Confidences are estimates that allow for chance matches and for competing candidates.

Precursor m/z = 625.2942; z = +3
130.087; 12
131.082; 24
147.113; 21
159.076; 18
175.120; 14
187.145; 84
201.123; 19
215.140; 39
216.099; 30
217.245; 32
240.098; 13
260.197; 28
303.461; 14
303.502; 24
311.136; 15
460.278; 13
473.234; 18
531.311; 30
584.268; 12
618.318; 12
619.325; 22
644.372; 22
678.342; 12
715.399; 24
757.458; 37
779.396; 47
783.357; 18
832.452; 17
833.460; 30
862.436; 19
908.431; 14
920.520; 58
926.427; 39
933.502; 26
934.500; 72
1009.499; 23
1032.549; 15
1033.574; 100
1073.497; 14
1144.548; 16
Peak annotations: 130.087 (y(1)-NH3) | 131.082 (a(2)) | 147.113 (y(1)) | 159.076 (b(2)) | 260.197 (y(2)) | 460.278 (y(4)) | 473.234 (b(5)) | 531.311 (y(5)) | 584.268 (b(6)-H2O) | 678.342 (y(6)) | 715.399 (y(7)-CH4SO) | 779.396 (y(7)) | 783.357 (b(8)-H2O) | 862.436 (y(8)-CH4SO) | 908.431 (y(8)-H2O) | 926.427 (y(8)) | 1009.499 (y(9)-CH4SO) | 1073.497 (y(9)) | 1144.548 (y(10))
Candidate sequences:
1. SATNVEQAFM(+15.99)TM(+15.99)AAEIK - 99%
Molecular formula: C78H128N20O29S2
Monoisotopic mass: 1872.8598 Da
Intensity explained: 37%
Bond coverage: 11 of 16
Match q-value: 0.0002
Residues whose order the peaks leave open: S1-A2, T3-V5, E6-Q7, A14-E15
Apparently also in the isolation window: GASIYIIEQVR (2+, m/z 624.85): 175.120 (y(1)) | 216.099 (b(3)) | 644.372 (y(5)) | 757.458 (y(6)) | 920.520 (y(7))

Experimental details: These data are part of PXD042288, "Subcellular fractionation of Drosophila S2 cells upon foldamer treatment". The sample comes from Drosophila melanogaster. Recorded for this sample: material: cultured cells; medium: Schneider's Drosophila medium; time: 48 h. For digestion, trypsin was used. Spectra were recorded on Q Exactive HF using HCD fragmentation.